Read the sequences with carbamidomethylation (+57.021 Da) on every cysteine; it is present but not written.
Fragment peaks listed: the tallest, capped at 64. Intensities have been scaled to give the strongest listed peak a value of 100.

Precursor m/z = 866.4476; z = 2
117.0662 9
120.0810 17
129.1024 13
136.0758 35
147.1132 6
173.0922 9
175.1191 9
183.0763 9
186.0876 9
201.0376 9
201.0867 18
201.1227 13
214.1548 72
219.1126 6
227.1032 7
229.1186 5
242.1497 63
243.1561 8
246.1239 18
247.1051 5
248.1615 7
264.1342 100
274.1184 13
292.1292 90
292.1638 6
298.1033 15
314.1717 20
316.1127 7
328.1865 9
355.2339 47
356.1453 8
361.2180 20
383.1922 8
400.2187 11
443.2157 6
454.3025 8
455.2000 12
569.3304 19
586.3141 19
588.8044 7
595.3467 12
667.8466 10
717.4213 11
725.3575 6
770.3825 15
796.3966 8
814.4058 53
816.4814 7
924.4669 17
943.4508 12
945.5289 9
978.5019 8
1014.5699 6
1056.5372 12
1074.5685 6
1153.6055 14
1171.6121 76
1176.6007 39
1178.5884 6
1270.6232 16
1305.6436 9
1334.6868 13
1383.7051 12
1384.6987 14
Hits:
- AEIIEPTGPVGTTYQR: 90%
Modified residues: none | Cleavages seen: 7 of 15 | Protein: Drebrin-like protein (GEV33_006663, A0A8J6LDV0) | Protein's organism: Tenebrio molitor | Observed mass: 1730.881 Da
Annotation:
136.0758  imm. Y
173.0922  a2
175.1191  y1
183.0763  b2-H2O
201.0867  b2
314.1717  b3
588.8044  y11++
725.3575  y6
978.5019  y9
1176.6007  y11
1305.6436  y12

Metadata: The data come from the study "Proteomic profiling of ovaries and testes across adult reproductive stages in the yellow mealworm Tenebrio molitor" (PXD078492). In terms of species, the sample is from Tenebrio molitor. Sample details: material: ovary; time: 1 days post-eclosion. For digestion, trypsin was used. Acquisition details: instrument Q Exactive HF, fragmentation HCD.